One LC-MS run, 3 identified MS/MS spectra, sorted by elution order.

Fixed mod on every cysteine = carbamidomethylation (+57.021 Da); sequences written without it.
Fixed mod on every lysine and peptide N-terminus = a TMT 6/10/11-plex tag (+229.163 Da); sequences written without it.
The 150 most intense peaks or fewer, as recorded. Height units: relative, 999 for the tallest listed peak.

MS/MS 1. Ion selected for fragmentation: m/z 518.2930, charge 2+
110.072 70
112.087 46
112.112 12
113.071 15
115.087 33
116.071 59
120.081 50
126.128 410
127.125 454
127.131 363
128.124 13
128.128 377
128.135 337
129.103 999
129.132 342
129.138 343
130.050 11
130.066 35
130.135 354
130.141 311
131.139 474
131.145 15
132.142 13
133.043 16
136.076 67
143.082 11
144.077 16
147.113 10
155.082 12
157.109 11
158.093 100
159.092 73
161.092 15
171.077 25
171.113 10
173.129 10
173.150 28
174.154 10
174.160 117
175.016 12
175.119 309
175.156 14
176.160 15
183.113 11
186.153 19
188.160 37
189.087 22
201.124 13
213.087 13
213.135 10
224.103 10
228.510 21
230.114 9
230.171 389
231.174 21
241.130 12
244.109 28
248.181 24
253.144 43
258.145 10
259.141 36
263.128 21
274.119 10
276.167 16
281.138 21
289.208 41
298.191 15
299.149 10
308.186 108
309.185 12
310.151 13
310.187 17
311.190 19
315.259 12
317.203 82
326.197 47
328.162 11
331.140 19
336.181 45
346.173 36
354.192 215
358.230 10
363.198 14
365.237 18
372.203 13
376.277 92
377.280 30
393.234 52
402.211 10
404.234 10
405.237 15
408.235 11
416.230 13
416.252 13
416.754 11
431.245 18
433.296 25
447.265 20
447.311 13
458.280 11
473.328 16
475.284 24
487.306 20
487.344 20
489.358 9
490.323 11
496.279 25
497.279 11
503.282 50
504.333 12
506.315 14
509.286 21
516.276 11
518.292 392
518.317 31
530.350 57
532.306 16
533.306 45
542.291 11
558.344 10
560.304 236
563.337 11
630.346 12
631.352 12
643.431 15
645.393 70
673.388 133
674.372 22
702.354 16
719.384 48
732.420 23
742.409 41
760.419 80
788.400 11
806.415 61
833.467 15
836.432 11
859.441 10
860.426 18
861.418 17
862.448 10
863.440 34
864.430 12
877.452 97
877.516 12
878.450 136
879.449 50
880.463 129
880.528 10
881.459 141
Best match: SWGLSTR
Estimated probability: 98%
Alternative assignments: none
Bond coverage: 6 of 6
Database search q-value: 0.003
Measured neutral mass: 1034.571 Da
Fragment annotation:
* 131.139 = reporter ion
* 127.125 = reporter ion
* 126.128 = reporter ion
* 518.292 = precursor(2+)
* 230.171 = cleaved tag
* 128.128 = reporter ion
* 127.131 = reporter ion
* 130.135 = reporter ion
* 129.138 = reporter ion
* 129.132 = reporter ion
* 128.135 = reporter ion
* 130.141 = reporter ion
* 175.119 = y1
* 560.304 = b3
* 673.388 = b4
* 158.093 = y1-NH3
* 317.203 = b1
* 760.419 = b5
* 159.092 = immonium W
* 645.393 = a4
* 503.282 = b2
* 719.384 = y6
* 112.087 = immonium R-NH3
* 533.306 = y5
* 289.208 = a1
* 742.409 = b5-H2O
* 259.141 = y2-NH3
* 346.173 = y3-NH3
* 475.284 = a2
* 509.286 = precursor-H2O(2+)
* 231.174 = cleaved tag 13C
* 532.306 = a3
* 276.167 = y2
* 702.354 = y6-NH3
* 131.145 = reporter ion
* 363.198 = y3
* 132.142 = reporter ion 13C
* 128.124 = reporter ion
* 157.109 = y1-H2O
* 516.276 = y5-NH3
* 542.291 = b3-H2O
* 258.145 = int GLS

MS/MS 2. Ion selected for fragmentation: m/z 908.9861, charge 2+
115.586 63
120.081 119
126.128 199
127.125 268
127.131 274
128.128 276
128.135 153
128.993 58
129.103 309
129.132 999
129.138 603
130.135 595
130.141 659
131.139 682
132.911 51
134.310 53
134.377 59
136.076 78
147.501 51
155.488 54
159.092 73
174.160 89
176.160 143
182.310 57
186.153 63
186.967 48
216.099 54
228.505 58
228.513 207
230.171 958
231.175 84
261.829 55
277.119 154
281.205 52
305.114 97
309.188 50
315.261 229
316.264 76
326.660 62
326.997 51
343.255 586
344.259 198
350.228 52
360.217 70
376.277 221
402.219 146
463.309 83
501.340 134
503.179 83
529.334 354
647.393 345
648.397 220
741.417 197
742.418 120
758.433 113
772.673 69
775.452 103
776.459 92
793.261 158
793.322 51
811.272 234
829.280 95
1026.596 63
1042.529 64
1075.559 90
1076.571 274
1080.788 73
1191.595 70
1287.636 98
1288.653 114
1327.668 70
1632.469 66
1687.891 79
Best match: LWPN[Deamidated]GQDQPSSK with an M+1 precursor
Estimated probability: 90%
Alternative assignments: none
Bond coverage: 7 of 11
Measured neutral mass: 1815.958 Da (M+1 peak)
Fragment annotation:
* 129.132 = reporter ion
* 230.171 = cleaved tag
* 131.139 = reporter ion
* 130.141 = reporter ion
* 129.138 = reporter ion
* 130.135 = reporter ion
* 343.255 = b1
* 529.334 = b2
* 647.393 = y4
* 128.128 = reporter ion
* 1076.571 = y8 13C
* 127.131 = reporter ion
* 127.125 = reporter ion
* 315.261 = a1
* 376.277 = y1
* 648.397 = y4 13C
* 126.128 = reporter ion
* 344.259 = b1 13C
* 741.417 = b4
* 128.135 = reporter ion
* 501.340 = a2
* 742.418 = b4 13C
* 758.433 = y5-NH3
* 775.452 = y5
* 1287.636 = y10
* 776.459 = y5 13C
* 1075.559 = y8
* 231.175 = cleaved tag 13C
* 463.309 = y2
* 316.264 = a1 13C
* 159.092 = immonium W

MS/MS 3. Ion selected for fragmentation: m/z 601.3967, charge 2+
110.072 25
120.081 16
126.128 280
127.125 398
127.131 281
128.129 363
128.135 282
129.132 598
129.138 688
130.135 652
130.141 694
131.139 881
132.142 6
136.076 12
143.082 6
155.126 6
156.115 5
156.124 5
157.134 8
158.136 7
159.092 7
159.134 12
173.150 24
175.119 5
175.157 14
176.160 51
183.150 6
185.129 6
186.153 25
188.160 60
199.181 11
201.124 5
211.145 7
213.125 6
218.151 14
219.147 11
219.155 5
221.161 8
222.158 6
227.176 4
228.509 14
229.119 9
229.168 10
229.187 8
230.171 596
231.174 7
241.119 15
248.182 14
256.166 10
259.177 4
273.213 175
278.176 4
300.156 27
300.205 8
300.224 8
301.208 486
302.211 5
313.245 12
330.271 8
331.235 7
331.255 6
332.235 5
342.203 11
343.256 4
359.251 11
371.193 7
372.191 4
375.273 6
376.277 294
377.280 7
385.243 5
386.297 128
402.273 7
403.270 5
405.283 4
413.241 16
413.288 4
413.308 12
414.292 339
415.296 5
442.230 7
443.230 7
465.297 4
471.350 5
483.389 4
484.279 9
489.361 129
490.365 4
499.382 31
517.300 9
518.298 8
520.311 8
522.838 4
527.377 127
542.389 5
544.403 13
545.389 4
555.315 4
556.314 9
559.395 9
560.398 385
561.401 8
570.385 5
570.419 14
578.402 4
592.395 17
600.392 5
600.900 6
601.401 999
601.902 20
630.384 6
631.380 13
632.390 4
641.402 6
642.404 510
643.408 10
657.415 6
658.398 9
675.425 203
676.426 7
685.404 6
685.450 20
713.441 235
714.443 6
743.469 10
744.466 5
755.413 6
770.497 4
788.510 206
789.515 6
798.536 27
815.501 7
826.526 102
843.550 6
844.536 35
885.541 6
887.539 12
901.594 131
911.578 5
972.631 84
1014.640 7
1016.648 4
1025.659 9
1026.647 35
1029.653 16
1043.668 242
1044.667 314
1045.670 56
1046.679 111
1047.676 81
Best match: AIIDALK
Estimated probability: 99%
Alternative assignments: none
Bond coverage: 6 of 6
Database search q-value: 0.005
Measured neutral mass: 1200.779 Da
Fragment annotation:
* 601.401 = precursor(2+)
* 131.139 = reporter ion
* 130.141 = reporter ion
* 129.138 = reporter ion
* 130.135 = reporter ion
* 129.132 = reporter ion
* 230.171 = cleaved tag
* 642.404 = b4
* 301.208 = b1
* 127.125 = reporter ion
* 560.398 = y3
* 128.129 = reporter ion
* 414.292 = b2
* 376.277 = y1
* 128.135 = reporter ion
* 127.131 = reporter ion
* 126.128 = reporter ion
* 713.441 = b5
* 788.510 = y5
* 675.425 = y4
* 273.213 = a1
* 901.594 = y6
* 489.361 = y2
* 386.297 = a2
* 527.377 = b3
* 826.526 = b6
* 499.382 = a3
* 300.156 = int IDA
* 601.902 = precursor(2+) 13C
* 685.450 = a5
* 592.395 = precursor-H2O(2+)
* 413.241 = int IIDA
* 199.181 = int II-CO
* 342.203 = int IID
* 359.251 = y1-NH3
* 643.408 = b4 13C
* 229.119 = int ID
* 658.398 = y4-NH3
* 561.401 = y3 13C
* 157.134 = int AL-CO
* 377.280 = y1 13C
* 231.174 = cleaved tag 13C
* 676.426 = y4 13C
* 132.142 = reporter ion 13C
* 185.129 = int AL
* 714.443 = b5 13C
* 657.415 = y4-H2O
* 789.515 = y5 13C
* 542.389 = y3-H2O
* 201.124 = int ID-CO
* 302.211 = b1 13C
* 415.296 = b2 13C
* 471.350 = y2-H2O
* 490.365 = y2 13C
* 227.176 = int II
* 770.497 = y5-H2O

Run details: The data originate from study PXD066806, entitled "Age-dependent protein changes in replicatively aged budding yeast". The analysed material came from Saccharomyces cerevisiae. The study asks which nuclear proteins change in abundance in the earliest stages of replicative aging in budding yeast. Nuclei from young daughter cells (about 0-2 generations) and moderately aged mother cells (about 6-7 generations) from mini-chemostat aging devices were compared by TMT proteomics, with 5 biological replicates per group multiplexed together. Sample details: strain: BY4743 (diploid); material: isolated nuclei. Enzymatic digestion was performed using trypsin. Data were collected on Q Exactive.